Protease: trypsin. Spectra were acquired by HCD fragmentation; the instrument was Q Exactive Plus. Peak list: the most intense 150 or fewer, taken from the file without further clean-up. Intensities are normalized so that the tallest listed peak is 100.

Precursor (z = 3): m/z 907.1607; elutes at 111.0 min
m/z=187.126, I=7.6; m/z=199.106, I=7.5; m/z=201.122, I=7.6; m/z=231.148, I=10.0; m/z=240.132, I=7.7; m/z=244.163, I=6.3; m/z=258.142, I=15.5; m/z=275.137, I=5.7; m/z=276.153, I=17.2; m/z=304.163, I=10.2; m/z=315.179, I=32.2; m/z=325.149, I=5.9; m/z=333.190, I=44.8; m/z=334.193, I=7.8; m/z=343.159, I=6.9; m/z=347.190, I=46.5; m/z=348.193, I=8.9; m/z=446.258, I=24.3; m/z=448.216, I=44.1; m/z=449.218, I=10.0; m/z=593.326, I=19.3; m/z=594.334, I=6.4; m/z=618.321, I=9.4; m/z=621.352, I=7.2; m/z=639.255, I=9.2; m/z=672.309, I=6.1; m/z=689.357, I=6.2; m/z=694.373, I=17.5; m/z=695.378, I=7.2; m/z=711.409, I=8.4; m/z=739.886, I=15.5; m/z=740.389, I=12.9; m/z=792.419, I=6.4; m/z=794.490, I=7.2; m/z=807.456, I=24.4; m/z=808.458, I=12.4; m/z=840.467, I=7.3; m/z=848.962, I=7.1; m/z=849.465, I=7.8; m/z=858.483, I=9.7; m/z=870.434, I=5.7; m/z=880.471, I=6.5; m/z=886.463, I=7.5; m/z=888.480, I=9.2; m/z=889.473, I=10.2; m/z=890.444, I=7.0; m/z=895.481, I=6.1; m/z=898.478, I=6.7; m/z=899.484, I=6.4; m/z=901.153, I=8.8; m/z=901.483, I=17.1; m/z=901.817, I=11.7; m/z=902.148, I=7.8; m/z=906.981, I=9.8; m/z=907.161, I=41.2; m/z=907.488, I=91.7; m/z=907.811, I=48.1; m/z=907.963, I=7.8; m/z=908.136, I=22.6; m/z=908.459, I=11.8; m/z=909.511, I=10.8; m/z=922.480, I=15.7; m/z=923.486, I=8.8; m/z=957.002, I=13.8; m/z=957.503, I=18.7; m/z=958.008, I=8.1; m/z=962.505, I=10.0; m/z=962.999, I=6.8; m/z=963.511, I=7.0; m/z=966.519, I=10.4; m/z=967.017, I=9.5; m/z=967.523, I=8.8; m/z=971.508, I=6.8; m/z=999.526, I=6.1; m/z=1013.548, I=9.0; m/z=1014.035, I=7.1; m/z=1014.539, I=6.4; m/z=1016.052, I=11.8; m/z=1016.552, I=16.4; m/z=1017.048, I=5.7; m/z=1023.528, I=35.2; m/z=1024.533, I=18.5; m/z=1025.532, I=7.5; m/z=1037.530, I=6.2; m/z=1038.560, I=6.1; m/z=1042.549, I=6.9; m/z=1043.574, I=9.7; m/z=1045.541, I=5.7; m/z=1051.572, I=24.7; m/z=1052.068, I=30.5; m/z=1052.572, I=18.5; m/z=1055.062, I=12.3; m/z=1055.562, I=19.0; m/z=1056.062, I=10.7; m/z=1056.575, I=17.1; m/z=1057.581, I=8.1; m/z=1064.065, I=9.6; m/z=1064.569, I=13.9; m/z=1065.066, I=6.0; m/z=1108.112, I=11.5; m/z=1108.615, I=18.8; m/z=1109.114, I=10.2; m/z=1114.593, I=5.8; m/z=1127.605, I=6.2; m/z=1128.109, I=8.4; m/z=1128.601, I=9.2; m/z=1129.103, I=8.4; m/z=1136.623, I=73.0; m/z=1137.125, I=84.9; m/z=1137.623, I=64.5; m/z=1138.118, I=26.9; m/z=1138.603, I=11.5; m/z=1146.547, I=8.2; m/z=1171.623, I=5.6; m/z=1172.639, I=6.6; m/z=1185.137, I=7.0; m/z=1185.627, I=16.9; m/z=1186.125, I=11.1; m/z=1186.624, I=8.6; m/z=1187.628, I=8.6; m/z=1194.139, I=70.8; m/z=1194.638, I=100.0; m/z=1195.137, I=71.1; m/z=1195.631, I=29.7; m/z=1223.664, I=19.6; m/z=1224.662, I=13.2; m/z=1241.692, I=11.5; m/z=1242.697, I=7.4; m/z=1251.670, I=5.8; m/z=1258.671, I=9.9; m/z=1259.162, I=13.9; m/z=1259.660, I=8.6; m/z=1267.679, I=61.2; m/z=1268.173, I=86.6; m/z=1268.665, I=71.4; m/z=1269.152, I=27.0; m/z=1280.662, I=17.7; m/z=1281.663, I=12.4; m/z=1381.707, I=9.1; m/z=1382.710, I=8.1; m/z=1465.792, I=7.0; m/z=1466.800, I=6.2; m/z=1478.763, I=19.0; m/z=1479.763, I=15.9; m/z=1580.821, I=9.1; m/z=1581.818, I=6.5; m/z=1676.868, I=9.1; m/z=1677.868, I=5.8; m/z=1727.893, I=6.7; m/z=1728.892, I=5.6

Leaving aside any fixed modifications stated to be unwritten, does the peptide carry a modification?
Negative.

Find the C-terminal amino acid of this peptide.
Lysine (K).

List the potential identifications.
1. GKFDGLAVRVPTPTGSLTDLTFVAEK	99%

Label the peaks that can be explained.
internal PT at 199.106; internal SL at 201.122; y2-H2O at 258.142; y2 at 276.153; b3-H2O at 315.179; b3 at 333.190; b3 M+1 at 334.193; internal PTGS at 343.159; y3 at 347.190; y3 M+1 at 348.193; y4 at 446.258; b4 at 448.216; b4 M+1 at 449.218; y5 at 593.326; y5 M+1 at 594.334; b6 at 618.321; b12 2+ at 621.352; b7 at 689.357; y6 at 694.373; y6 M+1 at 695.378; y14 2+ at 739.886; y14 2+ M+1 at 740.389; b16 2+ at 792.419; y7 at 807.456; y7 M+1 at 808.458; b17 2+ at 848.962; b17 2+ M+1 at 849.465; precursor-H2O 3+ at 901.153; precursor-NH3 3+ at 901.483; precursor-NH3 3+ M+1 at 901.817; precursor-NH3 3+ M+2 at 902.148; y8 at 922.480; y8 M+1 at 923.486; b19 2+ at 957.002; b19 2+ M+1 at 957.503; b19 2+ M+2 at 958.008; y18 2+ at 966.519; y18 2+ M+1 at 967.017; y18 2+ M+2 at 967.523; b20 2+ at 1013.548; y19 2+ at 1016.052; y19 2+ M+1 at 1016.552; y19 2+ M+2 at 1017.048; y9 at 1023.528; y9 M+1 at 1024.533; y9 M+2 at 1025.532; y20 2+ at 1051.572; y20 2+ M+1 at 1052.068; y20 2+ M+2 at 1052.572; b21-H2O 2+ at 1055.062; b21-NH3 2+ at 1055.562; b21-NH3 2+ M+1 at 1056.062; b21 2+ at 1064.065; b21 2+ M+1 at 1064.569; b21 2+ M+2 at 1065.066; y21 2+ at 1108.112; y21 2+ M+1 at 1108.615; y21 2+ M+2 at 1109.114; y23-H2O 2+ at 1185.137; y23-NH3 2+ at 1185.627; y23-NH3 2+ M+1 at 1186.125; y23-NH3 2+ M+2 at 1186.624; y23 2+ at 1194.139; y23 2+ M+1 at 1194.638; y23 2+ M+2 at 1195.137; y23 2+ M+3 at 1195.631; b12 at 1241.692; b12 M+1 at 1242.697; y24-H2O 2+ at 1258.671; y24-H2O 2+ M+1 at 1259.162; y24-H2O 2+ M+2 at 1259.660; y24 2+ at 1267.679; y24 2+ M+1 at 1268.173; y24 2+ M+2 at 1268.665; y12 at 1280.662; y12 M+1 at 1281.663; y13 at 1381.707; y13 M+1 at 1382.710; y14 at 1478.763; y14 M+1 at 1479.763; y16 at 1676.868; y16 M+1 at 1677.868